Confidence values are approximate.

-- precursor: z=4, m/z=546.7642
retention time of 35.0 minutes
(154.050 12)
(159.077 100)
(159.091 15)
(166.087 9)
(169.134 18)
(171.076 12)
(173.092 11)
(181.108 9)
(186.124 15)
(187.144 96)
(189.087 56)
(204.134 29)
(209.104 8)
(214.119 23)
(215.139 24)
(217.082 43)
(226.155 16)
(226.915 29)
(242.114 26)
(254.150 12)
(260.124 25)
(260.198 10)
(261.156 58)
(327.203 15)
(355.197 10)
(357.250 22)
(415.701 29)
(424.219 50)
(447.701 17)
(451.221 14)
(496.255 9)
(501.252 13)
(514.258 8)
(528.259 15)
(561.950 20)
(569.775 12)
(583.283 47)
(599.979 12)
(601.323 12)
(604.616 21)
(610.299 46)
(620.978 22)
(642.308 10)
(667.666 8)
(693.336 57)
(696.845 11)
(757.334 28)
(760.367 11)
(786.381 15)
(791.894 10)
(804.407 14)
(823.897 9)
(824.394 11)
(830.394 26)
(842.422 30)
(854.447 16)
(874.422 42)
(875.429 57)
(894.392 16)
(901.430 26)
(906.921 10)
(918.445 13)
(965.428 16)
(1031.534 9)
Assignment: TGTLTQNRM(+15.99)TVAHM(+15.99)WYGGK
Match probability: 0.99
Calculated mass: 2183.0252 Da
From protein: Sodium/potassium-transporting ATPase subunit alpha (A4LAB2)
Location: 383-401
Measured neutral mass: 2183.028 Da
Order not shown by the fragments: T1-G2, T5-V11, G18-K19
Ion assignments: {"159.077": "b2+", "159.091": "imm(W)", "186.124": "y2-H2O+", "204.134": "y2+", "242.114": "b3-H2O+", "260.124": "b3+", "261.156": "y3+", "355.197": "b4-H2O+", "415.701": "y7-CH4SO++", "424.219": "y4+", "447.701": "y7++", "604.616": "y15+++", "610.299": "y5+", "642.308": "y16+++", "693.336": "y6-CH4SO+", "757.334": "y6+", "830.394": "y7-CH4SO+", "854.447": "b8-H2O+", "894.392": "y7+", "901.430": "y8-CH4SO+", "965.428": "y8+"}

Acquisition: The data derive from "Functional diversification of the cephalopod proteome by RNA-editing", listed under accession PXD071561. Sample species: Doryteuthis pealeii. Multi-protease digestion; acetyl-lysine, ADP-ribosylation remnant (snake venom phosphodiesterase) and ubiquitin remnant enrichments with matching abundance runs; LC-MS/MS on an Orbitrap Exploris 480. Peptides were produced with trypsin as the protease. Note that the data were acquired on Orbitrap Exploris 480 with HCD fragmentation.